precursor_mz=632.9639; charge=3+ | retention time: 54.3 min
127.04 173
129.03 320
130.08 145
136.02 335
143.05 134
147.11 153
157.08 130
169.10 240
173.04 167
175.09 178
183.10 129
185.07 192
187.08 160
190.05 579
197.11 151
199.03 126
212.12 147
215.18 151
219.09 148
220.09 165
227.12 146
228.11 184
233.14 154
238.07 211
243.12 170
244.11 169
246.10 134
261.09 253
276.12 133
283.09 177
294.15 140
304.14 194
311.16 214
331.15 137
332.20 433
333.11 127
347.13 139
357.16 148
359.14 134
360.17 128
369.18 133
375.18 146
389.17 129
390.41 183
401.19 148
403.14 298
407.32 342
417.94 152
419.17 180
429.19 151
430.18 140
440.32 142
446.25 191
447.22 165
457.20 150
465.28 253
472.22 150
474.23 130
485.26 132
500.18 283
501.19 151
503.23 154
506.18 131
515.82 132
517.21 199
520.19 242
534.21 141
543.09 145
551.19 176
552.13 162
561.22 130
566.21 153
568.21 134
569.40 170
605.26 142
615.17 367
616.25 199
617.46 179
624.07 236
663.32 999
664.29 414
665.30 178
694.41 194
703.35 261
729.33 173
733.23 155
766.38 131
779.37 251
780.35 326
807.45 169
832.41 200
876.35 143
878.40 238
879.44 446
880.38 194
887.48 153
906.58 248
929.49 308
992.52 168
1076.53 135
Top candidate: [Acetyl]-M[Oxidation]NPVYSPGSSGVPYANAK
Reliability: very strong
Mods: acetylation on the N-terminus and oxidation on M1 | Molecular formula: C83H125N21O28S | Theoretical neutral mass: 1895.8724 Da | Matched intensity: 22% | Bonds covered: 9 of 17 | Protein: Myelin-associated neurite-outgrowth inhibitor (FAM168B, A1KXE4) | Protein positions: 1-18 | Organism: Homo sapiens | Neutral mass: 1895.870 Da
Peak labels: 663.32 is y6 or b5; 190.05 is b1; 332.20 is y3; 136.02 is immonium Y; 129.03 is y1-18; 403.14 is y4; 500.18 is b4; 304.14 is b2; 566.21 is y5; 147.11 is y1; 401.19 is b3; 876.35 is a8 or b17^2+; 568.21 is b11^2+; 276.12 is a2

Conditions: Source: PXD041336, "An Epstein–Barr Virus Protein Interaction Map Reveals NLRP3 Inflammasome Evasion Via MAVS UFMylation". The analysed material came from Homo sapiens. Experimental condition: strain: P3HR-1 ZHT/RHT (Burkitt lymphoma B cell line, type II EBV); material: cells; genotype: doxycycline-inducible HA-tagged EBV ORF; treatment: lytic induction (4-hydroxytamoxifen 400 nM and sodium butyrate 500 µM) plus doxycycline 5 µg/ml bait induction; time: 24 h lytic induction, 15 h doxycycline; medium: RPMI-1640 with 10% FBS; extract: anti-HA affinity purification, HA peptide elution. Digestion of the proteins employed trypsin. Acquired on Orbitrap Fusion Lumos with HCD. Low-resolution MS/MS; allow 0.5 m/z on fragment masses.